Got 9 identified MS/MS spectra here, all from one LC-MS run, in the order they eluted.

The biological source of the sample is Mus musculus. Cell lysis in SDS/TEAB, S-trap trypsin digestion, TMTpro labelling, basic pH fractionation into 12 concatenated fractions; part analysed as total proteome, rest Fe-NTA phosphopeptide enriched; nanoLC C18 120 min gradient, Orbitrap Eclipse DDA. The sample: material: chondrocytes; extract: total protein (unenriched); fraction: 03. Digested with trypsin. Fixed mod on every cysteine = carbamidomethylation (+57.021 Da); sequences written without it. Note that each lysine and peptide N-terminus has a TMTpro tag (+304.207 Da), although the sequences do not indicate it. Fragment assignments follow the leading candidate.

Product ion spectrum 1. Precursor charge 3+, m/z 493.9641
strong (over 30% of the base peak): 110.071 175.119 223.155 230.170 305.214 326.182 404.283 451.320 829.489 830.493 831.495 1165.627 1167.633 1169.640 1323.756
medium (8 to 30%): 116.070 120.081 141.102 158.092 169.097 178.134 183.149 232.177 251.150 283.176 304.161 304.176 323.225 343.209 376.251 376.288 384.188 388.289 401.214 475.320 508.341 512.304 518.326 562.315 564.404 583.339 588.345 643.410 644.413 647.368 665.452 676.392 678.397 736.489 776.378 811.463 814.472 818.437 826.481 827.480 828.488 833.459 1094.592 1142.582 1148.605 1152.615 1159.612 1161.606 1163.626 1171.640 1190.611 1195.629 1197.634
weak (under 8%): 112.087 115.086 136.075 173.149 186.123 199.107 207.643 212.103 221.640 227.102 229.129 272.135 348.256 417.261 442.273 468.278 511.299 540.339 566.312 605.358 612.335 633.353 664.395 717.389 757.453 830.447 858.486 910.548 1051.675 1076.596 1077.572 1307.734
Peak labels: 175.119: y1+ +R, 304.161: y2+ +E, 401.214: y3+ +P, 417.261: y4++ +K, 1076.596: y6+ +NE, 404.283: b1+ +V, 518.326: b2+ +N, 647.368: b3+ +E, 540.339: b4++ +K, 158.092: y1-NH3+, 384.188: y3-NH3+, 376.288: a1+, 112.087: Imm-R-NH3, 305.214: cleaved tag
Rank 1: VNEKPER (fairly high)
PTMs: only the fixed ones; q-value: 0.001; From protein: Tyrosine-protein kinase Mer (Mertk, Q60805); Position in protein: 233-239; Taxon: Mus musculus; Precursor neutral mass: 1478.870 Da

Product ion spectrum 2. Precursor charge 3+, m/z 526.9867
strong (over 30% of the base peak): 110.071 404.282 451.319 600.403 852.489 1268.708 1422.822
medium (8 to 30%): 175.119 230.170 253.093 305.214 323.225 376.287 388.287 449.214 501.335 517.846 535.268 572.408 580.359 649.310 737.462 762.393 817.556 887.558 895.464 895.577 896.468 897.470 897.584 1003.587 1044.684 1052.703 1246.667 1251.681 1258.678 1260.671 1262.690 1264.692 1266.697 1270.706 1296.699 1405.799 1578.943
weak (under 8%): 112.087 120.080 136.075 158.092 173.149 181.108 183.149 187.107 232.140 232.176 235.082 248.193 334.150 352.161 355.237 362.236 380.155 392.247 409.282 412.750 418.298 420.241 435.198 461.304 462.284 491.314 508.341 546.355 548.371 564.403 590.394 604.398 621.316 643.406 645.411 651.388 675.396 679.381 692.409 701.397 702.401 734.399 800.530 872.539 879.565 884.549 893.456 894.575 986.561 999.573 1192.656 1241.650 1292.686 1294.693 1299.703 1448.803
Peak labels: 175.119: y1+ +R, 817.556: y4+ +PIK, 409.282: y4++, 1044.684: y6+ +NL, 580.359: y7++ +D, 420.241: b1+ +D, 535.268: b2+ +D, 649.310: b3+ +N, 762.393: b4+ +L, 158.092: y1-NH3+, 590.394: y2-NH3+, 800.530: y4-NH3+, 392.247: a1+, 621.316: a3+, 734.399: a4+, 1578.943: parent+, 112.087: Imm-R-NH3, 305.214: cleaved tag
Rank 1: DDNLPIKR (fairly high)
PTMs: only the fixed ones; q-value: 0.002; From protein: CD2-associated protein (Cd2ap, Q9JLQ0); Position in protein: 65-72; Taxon: Mus musculus; Precursor neutral mass: 1577.938 Da

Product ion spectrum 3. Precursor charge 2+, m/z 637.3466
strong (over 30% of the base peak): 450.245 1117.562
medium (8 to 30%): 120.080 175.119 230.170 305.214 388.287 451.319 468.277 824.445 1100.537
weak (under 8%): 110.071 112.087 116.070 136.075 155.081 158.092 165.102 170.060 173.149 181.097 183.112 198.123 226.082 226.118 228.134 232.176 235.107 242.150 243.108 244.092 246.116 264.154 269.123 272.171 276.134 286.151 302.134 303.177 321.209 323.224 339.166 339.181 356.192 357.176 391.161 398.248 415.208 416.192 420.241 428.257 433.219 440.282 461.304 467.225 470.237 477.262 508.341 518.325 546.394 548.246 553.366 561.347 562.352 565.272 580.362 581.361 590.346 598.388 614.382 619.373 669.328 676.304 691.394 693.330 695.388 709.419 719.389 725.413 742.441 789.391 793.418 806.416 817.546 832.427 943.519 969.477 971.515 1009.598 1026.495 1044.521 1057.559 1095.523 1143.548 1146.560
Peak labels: 175.119: y1+ +R, 303.177: y2+ +Q, 450.245: y3+ +F, 565.272: y4+ +D, 693.330: y5+ +Q, 806.416: y6+ +I, 468.277: b1+ +Y, 581.361: b2+ +I, 709.419: b3+ +Q, 824.445: b4+ +D, 971.515: b5+ +F, 158.092: y1-NH3+, 286.151: y2-NH3+, 433.219: y3-NH3+, 548.246: y4-NH3+, 676.304: y5-NH3+, 789.391: y6-NH3+, 440.282: a1+, 553.366: a2+, 943.519: a5+, 357.176: int IQD, 391.161: int QDF, 112.087: Imm-R-NH3, 120.080: Imm-F, 136.075: Imm-Y, 305.214: cleaved tag
Rank 1: YIQDFQR (fairly high)
PTMs: only the fixed ones; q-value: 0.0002; Precursor neutral mass: 1272.679 Da

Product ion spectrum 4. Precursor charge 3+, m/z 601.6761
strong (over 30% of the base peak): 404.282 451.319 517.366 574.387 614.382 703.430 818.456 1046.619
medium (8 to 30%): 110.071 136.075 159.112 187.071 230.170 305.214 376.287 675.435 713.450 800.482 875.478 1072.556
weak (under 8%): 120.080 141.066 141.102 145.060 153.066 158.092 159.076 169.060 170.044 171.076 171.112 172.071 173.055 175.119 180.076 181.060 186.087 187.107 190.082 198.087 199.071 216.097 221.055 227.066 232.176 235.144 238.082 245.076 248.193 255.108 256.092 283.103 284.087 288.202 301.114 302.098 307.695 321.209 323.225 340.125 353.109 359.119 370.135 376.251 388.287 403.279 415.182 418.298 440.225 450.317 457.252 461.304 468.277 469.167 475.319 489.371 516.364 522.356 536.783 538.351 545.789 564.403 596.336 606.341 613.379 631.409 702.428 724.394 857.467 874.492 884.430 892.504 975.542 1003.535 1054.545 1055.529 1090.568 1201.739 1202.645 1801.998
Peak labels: 451.319: y1+ +K, 614.382: y2+ +Y, 307.695: y2++, 713.450: y3+ +V, 800.482: y4+ +S, 404.282: b1+ +V, 517.366: b2+ +I, 574.387: b3+ +G, 703.430: b4+ +E, 818.456: b5+ +D, 875.478: b6+ +G, 1003.535: b7+ +Q, 1090.568: b8+ +S, 857.467: b6-H2O+, 1072.556: b8-H2O+, 376.287: a1+, 489.371: a2+, 675.435: a4+, 975.542: a7+, 145.060: int DG-CO, 158.092: int GQ-CO, 159.076: int GE-CO, 159.112: int SV-CO, 169.060: int GE-H2O, 171.112: int IG, 173.055: int DG, 186.087: int GQ, 187.071: int GE, 187.107: int SV, 198.087: int QS-H2O, 216.097: int QS, 227.066: int ED-H2O, 245.076: int ED, 284.087: int GED-H2O, 301.114: int DGQ, 302.098: int GED, 359.119: int GEDG, 415.182: int IGED, 136.075: Imm-Y, 305.214: cleaved tag
Rank 1: VIGEDGQSVYK (high)
PTMs: only the fixed ones; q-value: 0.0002; From protein: Serine/threonine-protein kinase TBK1 (Tbk1, Q9WUN2); Position in protein: 144-154; Taxon: Mus musculus; Precursor neutral mass: 1802.006 Da

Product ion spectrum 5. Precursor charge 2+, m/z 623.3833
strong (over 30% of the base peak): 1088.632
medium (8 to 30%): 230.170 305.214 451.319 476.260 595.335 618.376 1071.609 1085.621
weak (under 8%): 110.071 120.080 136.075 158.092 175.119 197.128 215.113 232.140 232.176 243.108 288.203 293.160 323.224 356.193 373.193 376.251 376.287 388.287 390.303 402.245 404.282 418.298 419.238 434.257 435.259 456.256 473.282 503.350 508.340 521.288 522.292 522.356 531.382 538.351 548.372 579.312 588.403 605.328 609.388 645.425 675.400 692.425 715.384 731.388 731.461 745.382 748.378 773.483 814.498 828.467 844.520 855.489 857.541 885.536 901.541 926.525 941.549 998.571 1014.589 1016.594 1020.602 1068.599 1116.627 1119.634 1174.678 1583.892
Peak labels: 175.119: y1+ +R, 232.140: y2+ +G, 402.245: y4+ +GL, 473.282: y5+ +A, 715.384: y8+ +GGQ, 828.467: y9+ +L, 418.298: b1+ +L, 531.382: b2+ +L, 588.403: b3+ +G, 645.425: b4+ +G, 773.483: b5+ +Q, 844.520: b6+ +A, 901.541: b7+ +G, 158.092: y1-NH3+, 215.113: y2-NH3+, 456.256: y5-NH3+, 390.303: a1+, 305.214: cleaved tag
Rank 1: LLGGQAGLGR (fairly high)
PTMs: only the fixed ones; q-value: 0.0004; From protein: EMILIN-1 (Emilin1, Q99K41); Position in protein: 780-789; Taxon: Mus musculus; Precursor neutral mass: 1244.752 Da

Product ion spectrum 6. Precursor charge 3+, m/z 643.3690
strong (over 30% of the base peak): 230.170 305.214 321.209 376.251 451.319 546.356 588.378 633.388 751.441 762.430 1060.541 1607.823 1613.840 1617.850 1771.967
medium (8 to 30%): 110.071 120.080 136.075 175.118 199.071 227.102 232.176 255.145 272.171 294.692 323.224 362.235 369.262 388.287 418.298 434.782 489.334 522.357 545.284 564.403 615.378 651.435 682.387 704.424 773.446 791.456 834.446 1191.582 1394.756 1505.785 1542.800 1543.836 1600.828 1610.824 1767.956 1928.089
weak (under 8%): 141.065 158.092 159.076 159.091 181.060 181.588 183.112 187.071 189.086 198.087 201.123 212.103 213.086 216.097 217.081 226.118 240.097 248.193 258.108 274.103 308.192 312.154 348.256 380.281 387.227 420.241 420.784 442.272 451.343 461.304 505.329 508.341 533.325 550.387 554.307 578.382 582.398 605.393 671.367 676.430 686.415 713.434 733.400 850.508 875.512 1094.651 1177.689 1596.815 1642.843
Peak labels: 175.118: y1+ +R, 272.171: y2+ +P, 733.400: y6+, 834.446: y7+ +T, 1060.541: y9+ +PE, 1191.582: y10+ +M, 369.262: b1++ +K, 434.782: b2++ +M, 1094.651: b4+ +PE, 1543.836: b8+, 158.092: y1-NH3+, 255.145: y2-NH3+, 1177.689: b5-H2O+, 1928.089: parent+, 120.080: Imm-F, 305.214: cleaved tag
Rank 1: KMPETFSNLPR (fairly high)
PTMs: only the fixed ones; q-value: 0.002; From protein: NEDD4 family-interacting protein 1 (Ndfip1, Q8R0W6); Position in protein: 204-214; Taxon: Mus musculus; Precursor neutral mass: 1927.085 Da
Probably co-isolated: AIGSASEGAQSSLQEVYHK, 4+, precursor 643.35. Ions: 451.319: y1+, 489.334: b2+, 546.356: b3+, 588.378: y2+, 633.388: b4+, 704.424: b5+, 751.441: y3+, 791.456: b6+, 850.508: y4+, 1394.756: y9+

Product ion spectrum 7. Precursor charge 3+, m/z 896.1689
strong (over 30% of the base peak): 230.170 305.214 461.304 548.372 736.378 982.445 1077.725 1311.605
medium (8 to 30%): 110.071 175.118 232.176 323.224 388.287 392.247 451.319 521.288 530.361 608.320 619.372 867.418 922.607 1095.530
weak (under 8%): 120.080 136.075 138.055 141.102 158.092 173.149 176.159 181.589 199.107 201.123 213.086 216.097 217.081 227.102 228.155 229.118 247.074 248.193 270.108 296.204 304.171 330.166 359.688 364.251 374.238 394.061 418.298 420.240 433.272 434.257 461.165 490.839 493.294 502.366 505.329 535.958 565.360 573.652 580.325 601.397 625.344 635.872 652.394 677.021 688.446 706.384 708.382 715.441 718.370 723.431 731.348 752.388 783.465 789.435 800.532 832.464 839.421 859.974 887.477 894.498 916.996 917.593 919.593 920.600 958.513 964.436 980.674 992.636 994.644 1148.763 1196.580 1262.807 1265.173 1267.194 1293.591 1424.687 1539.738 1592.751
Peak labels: 451.319: y1+ +K, 548.372: y2+ +P, 980.674: y3+ +K, 490.839: y3++, 1077.725: y4+ +P, 1148.763: y5+ +A, 1262.807: y6+ +N, 688.446: y7++ +I, 392.247: b1+ +S, 521.288: b2+ +E, 608.320: b3+ +S, 736.378: b4+ +Q, 867.418: b5+ +M, 982.445: b6+ +D, 1095.530: b7+ +I, 1196.580: b8+ +T, 1311.605: b9+ +D, 1424.687: b10+ +I, 530.361: y2-H2O+, 718.370: b4-H2O+, 964.436: b6-H2O+, 1293.591: b9-H2O+, 1592.751: b12-NH3+, 364.251: a1+, 493.294: a2+, 580.325: a3+, 708.382: a4+, 839.421: a5+, 201.123: int DI-CO, 216.097: int SQ, 217.081: int ES, 229.118: int DI, 247.074: int MD, 330.166: int DIT, 601.397: int APK, 715.441: int NAPK, 305.214: cleaved tag
Rank 1: SESQMDITDINAPKPK (high)
PTMs: only the fixed ones; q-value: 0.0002; From protein: Neprilysin (Mme, Q61391); Position in protein: 4-19; Taxon: Mus musculus; Precursor neutral mass: 2685.485 Da

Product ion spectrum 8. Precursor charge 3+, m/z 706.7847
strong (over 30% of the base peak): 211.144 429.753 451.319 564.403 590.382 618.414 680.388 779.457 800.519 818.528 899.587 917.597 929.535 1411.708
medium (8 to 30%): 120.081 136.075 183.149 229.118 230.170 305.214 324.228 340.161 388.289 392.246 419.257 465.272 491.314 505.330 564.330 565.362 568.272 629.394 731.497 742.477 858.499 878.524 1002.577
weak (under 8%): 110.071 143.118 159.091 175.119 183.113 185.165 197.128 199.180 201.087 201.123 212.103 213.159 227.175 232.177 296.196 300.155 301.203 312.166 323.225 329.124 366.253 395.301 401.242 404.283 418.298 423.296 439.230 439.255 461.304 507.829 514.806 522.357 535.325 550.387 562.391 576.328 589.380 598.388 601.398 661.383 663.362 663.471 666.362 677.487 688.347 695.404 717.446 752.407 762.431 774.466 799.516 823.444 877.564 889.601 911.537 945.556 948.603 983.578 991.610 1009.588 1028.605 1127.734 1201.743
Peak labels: 451.319: y1+ +K, 565.362: y2+ +N, 680.388: y3+ +D, 779.457: y4+ +V, 878.524: y5+ +V, 991.610: y6+ +L, 1201.743: y8+ +PL, 392.246: b1+ +S, 505.330: b2+ +I, 618.414: b3+ +L, 731.497: b4+ +L, 818.528: b5+ +S, 917.597: b6+ +V, 1127.734: b8+ +PL, 663.362: y3-NH3+, 762.431: y4-NH3+, 800.519: b5-H2O+, 899.587: b6-H2O+, 889.601: a6+, 324.228: int PLL, 423.296: int VPLL, 305.214: cleaved tag
Rank 1: SILLSVPLLVVDNK (high)
PTMs: only the fixed ones; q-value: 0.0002; From protein: Coatomer subunit alpha (Copa, Q8CIE6); Position in protein: 1031-1044; Taxon: Mus musculus; Precursor neutral mass: 2117.332 Da

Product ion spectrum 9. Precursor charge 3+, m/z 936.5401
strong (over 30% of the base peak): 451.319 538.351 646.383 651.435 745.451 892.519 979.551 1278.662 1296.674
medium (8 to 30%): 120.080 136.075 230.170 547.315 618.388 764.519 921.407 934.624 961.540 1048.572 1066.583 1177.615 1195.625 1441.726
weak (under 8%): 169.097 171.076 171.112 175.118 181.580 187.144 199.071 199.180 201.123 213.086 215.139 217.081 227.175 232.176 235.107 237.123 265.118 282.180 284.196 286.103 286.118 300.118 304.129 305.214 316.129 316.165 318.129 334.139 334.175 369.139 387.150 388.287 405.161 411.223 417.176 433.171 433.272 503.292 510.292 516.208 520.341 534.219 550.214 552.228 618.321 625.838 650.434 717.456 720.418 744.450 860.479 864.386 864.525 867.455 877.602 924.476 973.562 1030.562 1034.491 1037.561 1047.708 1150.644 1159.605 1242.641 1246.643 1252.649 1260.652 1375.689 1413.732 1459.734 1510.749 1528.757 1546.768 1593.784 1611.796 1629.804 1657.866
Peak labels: 451.319: y1+ +K, 538.351: y2+ +S, 651.435: y3+ +L, 764.519: y4+ +L, 877.602: y5+ +L, 934.624: y6+ +G, 1047.708: y7+ +I, 433.272: b1+ +Q, 547.315: b2+ +N, 646.383: b3+ +V, 745.451: b4+ +V, 892.519: b5+ +F, 979.551: b6+ +S, 1066.583: b7+ +S, 1195.625: b8+ +E, 1296.674: b9+ +T, 1459.734: b10+ +Y, 1546.768: b11+ +S, 520.341: y2-H2O+, 961.540: b6-H2O+, 1048.572: b7-H2O+, 1177.615: b8-H2O+, 1278.662: b9-H2O+, 1441.726: b10-H2O+, 1528.757: b11-H2O+, 1629.804: b12-H2O+, 618.388: a3+, 717.456: a4+, 864.525: a5+, 171.112: int IG, 187.144: int TL-CO, 199.071: int SE-H2O, 199.180: int LI-CO, 201.123: int LS, 215.139: int TL, 217.081: int SE, 227.175: int LI, 235.107: int FS, 237.123: int TY-CO, 265.118: int TY, 284.196: int LIG, 300.118: int SET-H2O, 316.165: int VFS-H2O, 318.129: int SET, 334.175: int VFS, 405.161: int SSET, 120.080: Imm-F, 136.075: Imm-Y, 305.214: cleaved tag
Rank 1: QNVVFSSETYSTLIGLLLSK (high)
PTMs: only the fixed ones; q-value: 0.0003; From protein: Leucine-rich PPR motif-containing protein, mitochondrial (Lrpprc, Q6PB66); Position in protein: 1060-1079; Taxon: Mus musculus; Precursor neutral mass: 2806.598 Da